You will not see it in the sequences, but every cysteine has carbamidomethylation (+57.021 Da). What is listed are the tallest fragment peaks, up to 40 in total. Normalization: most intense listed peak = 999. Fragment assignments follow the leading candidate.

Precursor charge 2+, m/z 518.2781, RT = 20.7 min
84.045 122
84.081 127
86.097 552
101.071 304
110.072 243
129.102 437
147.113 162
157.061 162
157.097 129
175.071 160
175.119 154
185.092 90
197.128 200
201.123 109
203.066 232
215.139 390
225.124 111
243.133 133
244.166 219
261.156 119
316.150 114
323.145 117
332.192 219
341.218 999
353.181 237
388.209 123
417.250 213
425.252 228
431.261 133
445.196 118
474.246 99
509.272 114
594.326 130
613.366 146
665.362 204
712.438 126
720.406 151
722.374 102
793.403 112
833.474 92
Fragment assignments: 147.113 is y1 +K; 261.156 is y2 +N; 332.192 is y3 +A; 431.261 is y4 +V; 594.326 is y5 +Y; 665.362 is y6 +A; 243.133 is b2 +EL; 129.102 is y1-H2O; 225.124 is b2-H2O; 353.181 is b3-H2O; 215.139 is a2; 509.272 is parent-H2O²⁺; 84.045 is imm E-H2O; 84.081 is imm K-NH3; 86.097 is imm L/I; 101.071 is imm Q
Peptide: ELQAYVANK
P(correct): 99%
PTMs: none
Calculated mass: 1034.5397 Da
Error: +1.9 ppm
Matched intensity: 44%
Bond coverage: 7 of 8
Source protein: Luciferin 4-monooxygenase (PSYICH_LOCUS13483, A0A9P0D2T8)
Protein positions: 494-502

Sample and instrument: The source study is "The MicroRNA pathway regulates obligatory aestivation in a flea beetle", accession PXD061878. The sample comes from Psylliodes chrysocephalus. Sample conditions: material: whole body, adult females (pool of 4). Digestion enzyme: trypsin. The measurements used Q Exactive as the mass spectrometer and HCD for fragmentation.